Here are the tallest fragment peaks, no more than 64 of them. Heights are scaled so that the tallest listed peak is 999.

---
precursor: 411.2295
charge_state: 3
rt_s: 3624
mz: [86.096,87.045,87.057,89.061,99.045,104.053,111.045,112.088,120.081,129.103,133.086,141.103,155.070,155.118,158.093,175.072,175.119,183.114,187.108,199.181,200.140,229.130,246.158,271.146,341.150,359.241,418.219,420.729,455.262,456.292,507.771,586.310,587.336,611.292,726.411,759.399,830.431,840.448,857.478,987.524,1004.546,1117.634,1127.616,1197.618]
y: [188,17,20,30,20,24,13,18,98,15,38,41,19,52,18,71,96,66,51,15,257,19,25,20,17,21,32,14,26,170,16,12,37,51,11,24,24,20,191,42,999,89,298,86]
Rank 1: NIFNRMPIAR (very strong, 99%)
Modified residues: none
Formula: C54H90N18O13S
Share of listed intensity explained: 70%
Bond coverage: 8 of 9
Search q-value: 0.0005
Taxon: Homo sapiens
Observed mass: 1230.667 Da
Order not fixed by the main ion series: N4-R5
Annotation: 86.096 = immonium L/I, 87.057 = a1, 104.053 = immonium M, 112.088 = immonium R-NH3, 120.081 = immonium F, 158.093 = y1-NH3, 175.119 = y1, 200.140 = a2, 229.130 = y2-NH3, 246.158 = y2, 359.241 = y3, 418.219 = int FNR, 420.729 = y7-NH3²⁺, 456.292 = y4, 587.336 = y5, 726.411 = y6-NH3, 840.448 = y7-NH3, 857.478 = y7, 987.524 = y8-NH3, 1004.546 = y8, 1117.634 = y9

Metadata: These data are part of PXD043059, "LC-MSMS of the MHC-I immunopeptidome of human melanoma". The sample was taken from Homo sapiens. The sample: extract: MHC class I immunoprecipitated peptides. No enzymatic digestion preceded the measurement of these peptides. The instrument used was orbitrap.